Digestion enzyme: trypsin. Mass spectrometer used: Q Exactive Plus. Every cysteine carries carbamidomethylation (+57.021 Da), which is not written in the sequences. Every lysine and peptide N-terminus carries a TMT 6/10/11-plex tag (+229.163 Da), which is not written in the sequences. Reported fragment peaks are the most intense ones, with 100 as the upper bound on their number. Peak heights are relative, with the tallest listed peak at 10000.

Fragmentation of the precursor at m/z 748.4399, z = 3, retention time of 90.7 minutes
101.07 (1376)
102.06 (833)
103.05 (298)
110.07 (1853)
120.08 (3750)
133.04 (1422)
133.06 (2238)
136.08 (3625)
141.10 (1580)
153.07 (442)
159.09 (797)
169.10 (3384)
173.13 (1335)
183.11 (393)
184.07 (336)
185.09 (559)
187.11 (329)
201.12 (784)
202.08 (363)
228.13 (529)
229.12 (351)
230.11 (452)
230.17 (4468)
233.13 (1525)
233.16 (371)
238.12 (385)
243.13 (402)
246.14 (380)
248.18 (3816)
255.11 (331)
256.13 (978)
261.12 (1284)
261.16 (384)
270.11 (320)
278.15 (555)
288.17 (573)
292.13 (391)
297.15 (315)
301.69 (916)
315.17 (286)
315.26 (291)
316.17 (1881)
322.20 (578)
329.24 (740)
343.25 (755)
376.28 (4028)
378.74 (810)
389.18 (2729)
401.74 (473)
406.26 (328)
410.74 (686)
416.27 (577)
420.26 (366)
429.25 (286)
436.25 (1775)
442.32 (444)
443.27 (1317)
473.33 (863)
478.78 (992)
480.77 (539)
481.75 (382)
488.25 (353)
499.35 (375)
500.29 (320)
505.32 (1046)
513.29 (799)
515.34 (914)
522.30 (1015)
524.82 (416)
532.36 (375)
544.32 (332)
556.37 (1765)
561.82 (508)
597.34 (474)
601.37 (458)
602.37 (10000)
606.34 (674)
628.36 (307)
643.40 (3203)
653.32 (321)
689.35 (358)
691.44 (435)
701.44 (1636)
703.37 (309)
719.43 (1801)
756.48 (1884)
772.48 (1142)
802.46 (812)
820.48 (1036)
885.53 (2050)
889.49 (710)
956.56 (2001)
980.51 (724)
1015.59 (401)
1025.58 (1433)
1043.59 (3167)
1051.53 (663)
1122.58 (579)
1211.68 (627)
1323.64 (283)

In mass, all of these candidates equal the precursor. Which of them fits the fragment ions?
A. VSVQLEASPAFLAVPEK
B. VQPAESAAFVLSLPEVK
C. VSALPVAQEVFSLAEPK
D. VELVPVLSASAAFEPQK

Best fit: A

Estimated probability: 99%
Peak labels: 376.28 is y1; 505.32 is y2; 602.37 is y3; 301.69 is y3 2+; 701.44 is y4; 772.48 is y5; 329.24 is b1; 416.27 is b2; 643.40 is b4; 756.48 is b5; 885.53 is b6; 956.56 is b7; 1043.59 is b8; 1211.68 is b10; 1025.58 is b8-H2O; 238.12 is internal-ASP-H2O; 256.13 is internal-ASP; 297.15 is internal-SVQ-H2O; 315.17 is internal-SVQ; 316.17 is internal-PAF; 429.25 is internal-PAFL; 500.29 is internal-PAFLA; 101.07 is immonium Q; 102.06 is immonium E; 120.08 is immonium F; 230.17 is intact tag